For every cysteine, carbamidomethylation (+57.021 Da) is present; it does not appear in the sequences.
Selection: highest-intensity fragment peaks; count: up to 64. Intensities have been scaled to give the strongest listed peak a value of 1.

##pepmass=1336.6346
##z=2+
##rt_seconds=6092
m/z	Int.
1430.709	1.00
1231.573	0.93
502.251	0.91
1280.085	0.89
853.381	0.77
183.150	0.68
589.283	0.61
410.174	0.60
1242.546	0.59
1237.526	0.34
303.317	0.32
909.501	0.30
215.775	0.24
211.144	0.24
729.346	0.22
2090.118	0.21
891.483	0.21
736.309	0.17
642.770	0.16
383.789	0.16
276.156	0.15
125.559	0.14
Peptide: LPPPTNEESYNPPEEYLLSPEEK
Estimated confidence: 0.90
Modified residues: none
Molecular formula: C120H178N26O43
Calculated mass: 2671.2541 Da
Error: +0.2 ppm
Backbone bonds with an ion: 6 of 22
Measured neutral mass: 2671.255 Da
Ions assigned: {"183.150": "a2", "211.144": "b2", "276.156": "y2", "502.251": "y4", "589.283": "y5", "729.346": "int. PPEEYL", "1231.573": "y21 2+", "1242.546": "b11", "1280.085": "y22 2+", "1430.709": "y12"}

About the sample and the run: Protease used: trypsin. Fragmentation by HCD.